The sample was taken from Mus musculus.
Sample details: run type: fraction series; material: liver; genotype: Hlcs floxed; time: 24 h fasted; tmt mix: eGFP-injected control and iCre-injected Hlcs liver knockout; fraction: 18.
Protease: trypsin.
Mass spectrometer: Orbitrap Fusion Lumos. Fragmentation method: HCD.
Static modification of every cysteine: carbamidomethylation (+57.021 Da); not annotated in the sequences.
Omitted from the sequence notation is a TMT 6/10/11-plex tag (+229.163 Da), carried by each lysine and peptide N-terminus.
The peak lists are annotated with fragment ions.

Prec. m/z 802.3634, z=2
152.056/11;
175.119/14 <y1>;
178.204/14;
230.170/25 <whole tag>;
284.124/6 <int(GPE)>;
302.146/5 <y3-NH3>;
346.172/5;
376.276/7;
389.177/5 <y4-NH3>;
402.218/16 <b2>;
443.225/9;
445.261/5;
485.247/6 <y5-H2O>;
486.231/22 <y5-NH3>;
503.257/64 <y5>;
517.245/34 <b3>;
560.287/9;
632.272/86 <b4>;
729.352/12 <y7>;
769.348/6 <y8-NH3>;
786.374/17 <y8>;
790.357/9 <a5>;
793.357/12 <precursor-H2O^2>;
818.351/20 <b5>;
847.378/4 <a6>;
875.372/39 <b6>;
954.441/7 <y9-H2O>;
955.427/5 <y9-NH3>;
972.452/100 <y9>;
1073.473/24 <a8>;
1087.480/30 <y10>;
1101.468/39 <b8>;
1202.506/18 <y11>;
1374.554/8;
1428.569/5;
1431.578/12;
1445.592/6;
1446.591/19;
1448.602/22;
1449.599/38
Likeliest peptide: GDDDWGPEPSGSR
Estimated confidence: 99%
Calculated mass: 1602.7113 Da
Precursor mass error: +0.6 ppm
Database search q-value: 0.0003
Observed mass: 1602.712 Da